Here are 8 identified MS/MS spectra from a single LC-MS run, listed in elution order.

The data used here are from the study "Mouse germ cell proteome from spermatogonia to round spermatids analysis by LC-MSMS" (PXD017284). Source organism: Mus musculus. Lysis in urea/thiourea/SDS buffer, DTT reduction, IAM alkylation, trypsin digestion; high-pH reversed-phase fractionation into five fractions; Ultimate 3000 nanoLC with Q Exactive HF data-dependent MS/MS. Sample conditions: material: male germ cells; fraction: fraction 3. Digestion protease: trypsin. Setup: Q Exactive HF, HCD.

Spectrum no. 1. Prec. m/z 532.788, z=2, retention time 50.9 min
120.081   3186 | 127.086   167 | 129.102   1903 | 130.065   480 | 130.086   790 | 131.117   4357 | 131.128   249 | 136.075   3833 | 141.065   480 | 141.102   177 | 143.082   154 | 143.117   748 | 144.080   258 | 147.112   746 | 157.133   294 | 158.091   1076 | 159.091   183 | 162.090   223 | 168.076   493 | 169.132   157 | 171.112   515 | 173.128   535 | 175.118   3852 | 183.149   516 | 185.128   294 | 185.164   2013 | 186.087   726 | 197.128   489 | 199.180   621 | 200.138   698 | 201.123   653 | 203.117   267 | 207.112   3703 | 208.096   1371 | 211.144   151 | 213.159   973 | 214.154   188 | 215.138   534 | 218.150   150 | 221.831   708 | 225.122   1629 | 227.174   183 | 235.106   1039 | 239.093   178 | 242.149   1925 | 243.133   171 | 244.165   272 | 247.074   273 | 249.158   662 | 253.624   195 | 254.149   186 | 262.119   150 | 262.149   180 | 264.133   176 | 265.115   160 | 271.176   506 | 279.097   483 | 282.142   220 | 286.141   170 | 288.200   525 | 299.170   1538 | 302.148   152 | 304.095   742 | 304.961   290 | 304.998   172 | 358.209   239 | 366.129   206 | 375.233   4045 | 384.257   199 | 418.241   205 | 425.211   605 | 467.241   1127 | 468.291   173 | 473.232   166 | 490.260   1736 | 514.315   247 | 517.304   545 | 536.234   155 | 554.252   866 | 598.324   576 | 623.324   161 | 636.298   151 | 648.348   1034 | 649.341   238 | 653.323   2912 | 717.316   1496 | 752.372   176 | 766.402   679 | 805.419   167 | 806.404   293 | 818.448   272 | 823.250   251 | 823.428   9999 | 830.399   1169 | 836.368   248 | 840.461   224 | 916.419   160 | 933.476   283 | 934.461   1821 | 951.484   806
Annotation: 136.075: imm. Y, 143.117: int(GL-CO), 158.091: y1-NH3, 171.112: int(GL), 173.128: int(SL-CO), 175.118: y1, 186.087: int(QG), 201.123: int(SL), 214.154: a2, 225.122: b2-NH3, 242.149: b2, 271.176: a3, 279.097: int(YD), 282.142: b3-NH3, 288.200: y2, 299.170: b3, 358.209: y3-NH3, 366.129: int(YDS), 375.233: y3, 467.241: y8-H2O²⁺, 473.232: y4-NH3, 490.260: y4, 636.298: y5-NH3, 653.323: y5, 766.402: y6, 805.419: y7-H2O, 806.404: y7-NH3, 823.428: y7, 933.476: y8-H2O, 934.461: y8-NH3, 951.484: y8
Top candidate: LQGLYDSLR - firm
Elemental formula: C47H77N13O15; Theoretical neutral mass: 1063.5662 Da; Protein: E3 ubiquitin-protein ligase CCNB1IP1 (Ccnb1ip1, D3Z3K2); Protein positions: 174-182

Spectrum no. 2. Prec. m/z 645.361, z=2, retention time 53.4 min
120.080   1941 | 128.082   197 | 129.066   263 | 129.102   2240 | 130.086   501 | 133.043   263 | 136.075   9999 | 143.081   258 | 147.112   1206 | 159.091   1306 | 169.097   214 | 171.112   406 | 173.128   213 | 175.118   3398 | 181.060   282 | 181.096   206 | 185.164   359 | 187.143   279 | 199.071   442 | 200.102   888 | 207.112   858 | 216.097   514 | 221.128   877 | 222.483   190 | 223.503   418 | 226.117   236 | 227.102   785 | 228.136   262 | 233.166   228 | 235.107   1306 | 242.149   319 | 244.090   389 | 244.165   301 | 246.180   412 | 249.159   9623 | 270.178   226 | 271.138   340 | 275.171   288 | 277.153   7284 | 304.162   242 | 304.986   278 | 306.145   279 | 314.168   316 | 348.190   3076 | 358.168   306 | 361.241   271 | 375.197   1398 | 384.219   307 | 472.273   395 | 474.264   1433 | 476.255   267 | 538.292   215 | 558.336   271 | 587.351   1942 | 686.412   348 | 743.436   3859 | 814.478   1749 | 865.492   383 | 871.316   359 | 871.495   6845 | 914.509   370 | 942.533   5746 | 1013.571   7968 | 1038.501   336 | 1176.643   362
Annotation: 129.066: int(AG), 136.075: imm. Y, 143.081: int(AA), 171.112: int(VA), 175.118: y1, 200.102: int(AAG), 207.112: int(YA-CO), 235.107: int(YA), 249.159: a2, 270.178: int(GVL), 271.138: int(AAGA), 277.153: b2, 304.162: y2, 306.145: int(YAA), 348.190: b3, 358.168: y3-NH3, 375.197: y3, 474.264: y4, 476.255: b5, 587.351: y5, 686.412: y6, 743.436: y7, 814.478: y8, 871.495: y9, 942.533: y10, 1013.571: y11, 1176.643: y12
Top candidate: LYAAGAGVLVAER - firm
Elemental formula: C58H96N16O17; Theoretical neutral mass: 1288.7139 Da; Protein: NF-kappa-B inhibitor beta (Nfkbib, Q60778); Protein positions: 113-125

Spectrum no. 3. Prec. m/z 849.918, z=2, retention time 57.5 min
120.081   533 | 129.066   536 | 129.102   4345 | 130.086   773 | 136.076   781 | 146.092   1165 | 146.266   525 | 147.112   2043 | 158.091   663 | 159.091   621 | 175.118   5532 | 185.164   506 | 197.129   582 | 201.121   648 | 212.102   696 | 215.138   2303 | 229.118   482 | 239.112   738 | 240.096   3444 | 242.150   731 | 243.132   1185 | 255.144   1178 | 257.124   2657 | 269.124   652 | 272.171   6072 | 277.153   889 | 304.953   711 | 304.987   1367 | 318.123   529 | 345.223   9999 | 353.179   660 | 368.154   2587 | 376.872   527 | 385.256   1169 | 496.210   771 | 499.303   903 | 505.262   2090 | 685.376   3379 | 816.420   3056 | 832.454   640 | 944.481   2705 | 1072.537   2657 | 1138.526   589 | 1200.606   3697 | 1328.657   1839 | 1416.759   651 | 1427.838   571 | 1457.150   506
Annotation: 158.091: y1-NH3, 159.091: imm. W, 175.118: y1, 215.138: a2, 243.132: b2, 255.144: y2-NH3, 257.124: int(QQ), 272.171: y2, 353.179: b3-H2O, 385.256: y3, 499.303: y4, 685.376: y5, 816.420: y6, 944.481: y7, 1072.537: y8, 1200.606: y9, 1328.657: y10
Top candidate: LEQQQQQMWNLPR - firm
Elemental formula: C73H115N23O22S; Theoretical neutral mass: 1697.8308 Da; Protein: ELL-associated factor 2 (Eaf2, Q91ZD6); Protein positions: 124-136

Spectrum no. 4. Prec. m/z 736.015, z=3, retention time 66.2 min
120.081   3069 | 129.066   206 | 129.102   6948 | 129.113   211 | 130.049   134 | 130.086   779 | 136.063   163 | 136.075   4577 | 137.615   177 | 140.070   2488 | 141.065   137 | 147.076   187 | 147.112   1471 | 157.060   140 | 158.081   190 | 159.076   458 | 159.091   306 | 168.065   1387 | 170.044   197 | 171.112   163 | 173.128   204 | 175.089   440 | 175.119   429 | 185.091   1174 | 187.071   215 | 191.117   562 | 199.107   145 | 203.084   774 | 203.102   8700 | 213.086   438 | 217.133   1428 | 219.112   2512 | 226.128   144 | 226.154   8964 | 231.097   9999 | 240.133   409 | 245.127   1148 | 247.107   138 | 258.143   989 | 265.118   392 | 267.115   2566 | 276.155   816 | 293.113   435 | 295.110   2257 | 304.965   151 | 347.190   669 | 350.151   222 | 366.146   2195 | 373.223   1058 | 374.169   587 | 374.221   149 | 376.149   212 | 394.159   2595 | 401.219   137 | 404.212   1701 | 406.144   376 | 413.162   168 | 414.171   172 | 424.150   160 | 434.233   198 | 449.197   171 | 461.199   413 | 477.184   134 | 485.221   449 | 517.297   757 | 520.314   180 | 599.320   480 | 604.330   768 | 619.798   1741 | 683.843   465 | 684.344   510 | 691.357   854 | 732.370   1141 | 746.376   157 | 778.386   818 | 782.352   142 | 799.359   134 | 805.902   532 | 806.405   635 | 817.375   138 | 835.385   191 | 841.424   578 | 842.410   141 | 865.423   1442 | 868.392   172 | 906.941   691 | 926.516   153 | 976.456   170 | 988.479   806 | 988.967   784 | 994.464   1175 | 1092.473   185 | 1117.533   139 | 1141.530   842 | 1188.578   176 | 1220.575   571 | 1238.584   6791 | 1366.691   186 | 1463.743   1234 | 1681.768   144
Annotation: 120.081: imm. F, 129.066: int(GA), 129.102: y1-H2O, 130.086: y1-NH3, 136.075: imm. Y, 147.112: y1, 171.112: int(LG), 175.089: int(MA-CO), 191.117: int(AF-CO), 203.084: int(MA), 203.102: a2, 213.086: b2-H2O, 217.133: int(FP-CO), 219.112: int(AF), 226.154: int(PK), 231.097: b2, 245.127: int(FP), 258.143: y2-H2O, 265.118: int(EY-CO), 267.115: int(YM-CO), 276.155: y2, 293.113: int(EY), 295.110: int(YM), 347.190: y3, 350.151: int(MAF), 366.146: int(YMA), 373.223: int(FPK), 374.169: int(PFE), 376.149: b3-H2O, 394.159: b3, 404.212: y4, 406.144: int(EYM-H2O), 424.150: int(EYM), 461.199: int(PFES), 517.297: y5, 599.320: int(PKPFE), 604.330: y6, 619.798: y12²⁺, 683.843: y13²⁺, 684.344: y13²⁺ 13C, 691.357: y7, 732.370: y14²⁺, 778.386: y8, 805.902: y15²⁺, 806.405: y15²⁺ 13C, 841.424: y16²⁺, 865.423: y9, 906.941: y17²⁺, 976.456: y10-H2O, 988.479: y18²⁺, 994.464: y10, 1141.530: y11, 1220.575: y12-H2O, 1238.584: y12, 1366.691: y13, 1463.743: y14
Top candidate: TEYMAFPKPFESSSSLGAEK - firm
Elemental formula: C99H148N22O33S; Theoretical neutral mass: 2205.0300 Da; Protein: Pericentriolar material 1 protein (Pcm1, Q9R0L6); Protein positions: 1171-1190

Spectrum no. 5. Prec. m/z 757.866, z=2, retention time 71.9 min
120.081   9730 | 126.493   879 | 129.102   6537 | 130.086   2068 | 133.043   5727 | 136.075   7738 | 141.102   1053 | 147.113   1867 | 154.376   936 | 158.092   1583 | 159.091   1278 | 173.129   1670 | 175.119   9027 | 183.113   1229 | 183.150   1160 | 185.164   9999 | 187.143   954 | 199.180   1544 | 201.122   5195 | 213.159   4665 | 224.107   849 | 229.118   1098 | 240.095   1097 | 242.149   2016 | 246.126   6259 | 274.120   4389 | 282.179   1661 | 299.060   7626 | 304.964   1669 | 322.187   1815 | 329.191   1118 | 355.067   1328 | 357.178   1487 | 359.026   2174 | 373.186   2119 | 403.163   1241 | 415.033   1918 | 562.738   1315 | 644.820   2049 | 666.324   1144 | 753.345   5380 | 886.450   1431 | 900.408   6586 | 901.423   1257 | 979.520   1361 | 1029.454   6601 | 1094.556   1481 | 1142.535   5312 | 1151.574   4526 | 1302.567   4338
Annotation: 120.081: imm. F, 133.043: imm. C(cam), 158.092: y1-NH3, 175.119: y1, 185.164: a2, 213.159: b2, 246.126: int(IC(cam)-CO), 274.120: int(IC(cam)), 322.187: y2, 373.186: b3, 403.163: int(C(cam)LE), 666.324: y5, 753.345: y6, 900.408: y7, 1029.454: y8, 1142.535: y9, 1302.567: y10
Top candidate: VIC(cam)LEFSSQEFR - firm
Elemental formula: C67H103N17O21S; Theoretical neutral mass: 1513.7235 Da; Protein: Protein phosphatase Slingshot homolog 2 (Ssh2, Q5SW75); Protein positions: 527-538

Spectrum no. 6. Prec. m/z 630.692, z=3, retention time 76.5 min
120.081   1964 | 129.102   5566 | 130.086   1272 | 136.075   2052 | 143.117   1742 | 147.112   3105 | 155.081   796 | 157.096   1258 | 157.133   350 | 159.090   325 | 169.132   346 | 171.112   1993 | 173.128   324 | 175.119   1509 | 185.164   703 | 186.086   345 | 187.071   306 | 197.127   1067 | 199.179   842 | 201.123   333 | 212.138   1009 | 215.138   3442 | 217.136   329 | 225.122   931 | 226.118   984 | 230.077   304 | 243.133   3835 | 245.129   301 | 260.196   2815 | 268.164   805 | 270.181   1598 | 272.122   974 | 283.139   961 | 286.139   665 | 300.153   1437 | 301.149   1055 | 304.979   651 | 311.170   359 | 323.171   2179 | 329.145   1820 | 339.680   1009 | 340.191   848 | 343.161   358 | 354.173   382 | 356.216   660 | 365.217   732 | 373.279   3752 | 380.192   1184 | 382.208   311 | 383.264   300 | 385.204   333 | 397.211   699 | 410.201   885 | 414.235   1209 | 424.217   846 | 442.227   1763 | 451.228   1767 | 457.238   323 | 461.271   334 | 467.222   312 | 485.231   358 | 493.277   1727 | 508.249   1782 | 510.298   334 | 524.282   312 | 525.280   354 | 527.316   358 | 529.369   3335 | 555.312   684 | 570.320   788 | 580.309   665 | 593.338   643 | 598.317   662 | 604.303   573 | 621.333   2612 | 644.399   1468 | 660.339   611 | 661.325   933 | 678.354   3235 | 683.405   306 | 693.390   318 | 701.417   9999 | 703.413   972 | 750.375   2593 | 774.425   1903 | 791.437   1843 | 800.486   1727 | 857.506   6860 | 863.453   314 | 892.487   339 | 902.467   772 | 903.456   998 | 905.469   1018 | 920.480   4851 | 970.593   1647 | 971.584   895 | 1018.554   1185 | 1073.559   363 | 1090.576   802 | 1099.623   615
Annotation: 129.102: y1-H2O, 130.086: y1-NH3, 143.117: a2, 147.112: y1, 155.081: int(GP), 157.096: int(GV), 171.112: b2, 186.086: int(QG), 226.118: int(PQ), 230.077: int(GDG), 260.196: y2, 268.164: b3, 270.181: int(LGV), 272.122: int(VGD), 300.153: int(GLE), 323.171: int(PPQ), 329.145: int(GVGD), 354.173: int(PQQ), 365.217: b4, 373.279: y3, 380.192: int(GPPQ), 383.264: int(GVLL), 385.204: int(DGVL), 451.228: int(PPQQ), 493.277: b5, 508.249: int(PPQQG), 524.282: int(PQQGL), 529.369: y5, 593.338: a6, 604.303: b6-NH3, 621.333: b6, 644.399: y6, 660.339: b7-H2O, 661.325: b7-NH3, 678.354: b7, 683.405: y7-H2O, 701.417: y7, 791.437: b8, 800.486: y8, 857.506: y9, 892.487: a9, 902.467: b9-H2O, 903.456: b9-NH3, 920.480: b9, 970.593: y10, 1073.559: b11-NH3, 1090.576: b11, 1099.623: y11
Top candidate: LGPPQQGLELGVGDGVLLK - firm
Elemental formula: C85H144N22O26; Theoretical neutral mass: 1889.0622 Da; Protein: DNA ligase 1 (Lig1, P37913); Protein positions: 336-354
Probable co-eluting peptide: LELMAEISNLK (2+, m/z 630.84): 243.133: b2, 356.216: b3, 461.271: y4, 905.469: y8, 1018.554: y9

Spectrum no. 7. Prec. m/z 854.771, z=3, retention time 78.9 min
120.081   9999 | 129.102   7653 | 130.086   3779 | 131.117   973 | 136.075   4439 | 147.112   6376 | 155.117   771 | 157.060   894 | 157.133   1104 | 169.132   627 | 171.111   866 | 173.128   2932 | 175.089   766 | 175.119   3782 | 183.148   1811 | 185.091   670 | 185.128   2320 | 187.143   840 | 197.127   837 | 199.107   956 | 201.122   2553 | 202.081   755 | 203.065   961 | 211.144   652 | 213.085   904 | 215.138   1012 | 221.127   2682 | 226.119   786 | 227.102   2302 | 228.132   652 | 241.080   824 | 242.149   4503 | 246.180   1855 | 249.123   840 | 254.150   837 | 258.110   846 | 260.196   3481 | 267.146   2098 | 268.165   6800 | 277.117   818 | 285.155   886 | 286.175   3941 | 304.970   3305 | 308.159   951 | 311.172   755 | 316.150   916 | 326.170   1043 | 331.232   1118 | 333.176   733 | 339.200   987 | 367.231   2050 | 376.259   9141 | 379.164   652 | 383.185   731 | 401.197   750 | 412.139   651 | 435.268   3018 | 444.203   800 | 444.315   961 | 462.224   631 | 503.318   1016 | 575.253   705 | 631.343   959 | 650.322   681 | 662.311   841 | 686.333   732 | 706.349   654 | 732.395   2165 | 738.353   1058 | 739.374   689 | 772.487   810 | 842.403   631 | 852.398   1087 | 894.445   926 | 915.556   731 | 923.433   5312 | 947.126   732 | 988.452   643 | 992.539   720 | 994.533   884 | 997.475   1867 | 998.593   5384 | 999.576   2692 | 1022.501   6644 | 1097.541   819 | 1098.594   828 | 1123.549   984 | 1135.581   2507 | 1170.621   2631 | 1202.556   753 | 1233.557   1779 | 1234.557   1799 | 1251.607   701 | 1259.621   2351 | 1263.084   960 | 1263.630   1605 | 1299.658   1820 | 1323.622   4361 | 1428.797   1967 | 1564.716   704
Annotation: 129.102: y1-H2O, 130.086: y1-NH3, 147.112: y1, 175.089: a2, 242.149: int(AAV), 260.196: y2, 285.155: int(NAV), 331.232: y3, 444.315: y4, 462.224: b9²⁺, 738.353: b7, 772.487: y7, 852.398: b8, 923.433: b9, 998.593: y9, 1022.501: b10, 1135.581: b11, 1170.621: y11, 1263.630: b12, 1299.658: y12, 1564.716: b15
Top candidate: MAAVDHINAVLQEGDPENTLLALK - firm
Elemental formula: C111H184N30O37S; Theoretical neutral mass: 2561.3159 Da; Protein: Ras GTPase-activating-like protein IQGAP2 (Iqgap2, Q3UQ44); Protein positions: 304-327

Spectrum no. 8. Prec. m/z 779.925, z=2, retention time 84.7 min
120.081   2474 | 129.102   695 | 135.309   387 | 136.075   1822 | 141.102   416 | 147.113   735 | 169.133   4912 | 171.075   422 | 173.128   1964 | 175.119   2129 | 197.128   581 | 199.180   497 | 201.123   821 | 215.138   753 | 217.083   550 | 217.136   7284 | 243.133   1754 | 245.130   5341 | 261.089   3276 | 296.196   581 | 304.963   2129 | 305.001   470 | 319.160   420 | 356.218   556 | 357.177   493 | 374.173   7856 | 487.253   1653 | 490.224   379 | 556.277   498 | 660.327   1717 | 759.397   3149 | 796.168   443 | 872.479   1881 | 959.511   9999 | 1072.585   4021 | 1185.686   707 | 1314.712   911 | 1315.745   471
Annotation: 173.128: int(IS-CO), 175.119: y1, 201.123: int(IS), 215.138: int(EL-CO), 217.136: a2, 243.133: int(EL), 245.130: b2, 261.089: int(ME), 356.218: int(ELI), 357.177: int(VQE), 374.173: b3, 487.253: b4, 660.327: y5, 759.397: y6, 872.479: y7, 959.511: y8, 1072.585: y9, 1185.686: y10, 1314.712: y11
Top candidate: LMELISLVQEVER - firm
Elemental formula: C68H119N17O22S; Theoretical neutral mass: 1557.8436 Da; Protein: E3 ubiquitin-protein ligase TRIM37 (Trim37, Q6PCX9); Protein positions: 154-166